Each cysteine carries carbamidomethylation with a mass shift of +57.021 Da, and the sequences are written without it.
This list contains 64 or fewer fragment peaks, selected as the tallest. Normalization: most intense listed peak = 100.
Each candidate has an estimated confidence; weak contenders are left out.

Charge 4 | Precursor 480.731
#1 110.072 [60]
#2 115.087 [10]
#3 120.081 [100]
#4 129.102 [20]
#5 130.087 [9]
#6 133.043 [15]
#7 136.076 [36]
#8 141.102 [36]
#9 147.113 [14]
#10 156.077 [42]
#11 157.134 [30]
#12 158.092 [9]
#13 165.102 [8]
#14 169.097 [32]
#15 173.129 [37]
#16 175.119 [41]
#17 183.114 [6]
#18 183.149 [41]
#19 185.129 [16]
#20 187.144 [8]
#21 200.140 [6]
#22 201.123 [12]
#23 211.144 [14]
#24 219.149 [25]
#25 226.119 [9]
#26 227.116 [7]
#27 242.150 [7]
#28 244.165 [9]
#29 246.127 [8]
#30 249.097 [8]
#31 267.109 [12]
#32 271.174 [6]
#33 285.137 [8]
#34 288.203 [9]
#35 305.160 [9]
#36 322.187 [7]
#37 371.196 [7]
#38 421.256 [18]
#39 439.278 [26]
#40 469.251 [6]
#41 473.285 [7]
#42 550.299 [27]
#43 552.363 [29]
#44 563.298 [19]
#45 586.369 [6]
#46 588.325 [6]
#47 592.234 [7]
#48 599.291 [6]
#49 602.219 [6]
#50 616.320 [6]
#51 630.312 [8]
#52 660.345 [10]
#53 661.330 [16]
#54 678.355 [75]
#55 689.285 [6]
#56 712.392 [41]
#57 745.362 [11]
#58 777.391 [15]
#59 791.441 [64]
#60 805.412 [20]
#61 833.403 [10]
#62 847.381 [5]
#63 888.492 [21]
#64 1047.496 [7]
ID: SLFHNPHVN(+0.98)ALPSGYEH
ID confidence: 85%
Modified residues: deamidation on N9; Molecular formula: C87H122N24O26; Calculated monoisotopic mass: 1918.8962 Da; Share of listed intensity explained: 30%; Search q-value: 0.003; Measured neutral mass: 1918.895 Da; Order not shown by the fragments: S1-L2, F3-N5, P6-H7, V8-N9, A10-L11, S13-E16
Peak labels: y1+ +H 156.077, y5+ 592.234, y6+ +P 689.285, b2+ +SL 201.123, b5+ +FHN 599.291, b7+ +PH 833.403, b9+ +VN(+0.98) 1047.496, b11++ +AL 616.320, y2-H2O+ 267.109, b2-H2O+ 183.114, a2+ 173.129, a7+ 805.412, imm(H) 110.072, imm(F) 120.081, imm(Y) 136.076

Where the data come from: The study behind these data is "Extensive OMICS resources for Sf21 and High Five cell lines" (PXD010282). Species listed for the study: Spodoptera frugiperda and Trichoplusia ni. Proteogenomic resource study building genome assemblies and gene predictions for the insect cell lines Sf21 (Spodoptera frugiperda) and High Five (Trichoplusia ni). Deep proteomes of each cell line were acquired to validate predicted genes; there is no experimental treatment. Sample details: strain: Sf21; material: cells; extract: tryptic peptides, high pH reversed-phase prefractionated; method: MaxQuant Andromeda peak list, HCD FTMS. Protein cleavage by trypsin. Note that fragments of known charge are reported as if singly charged.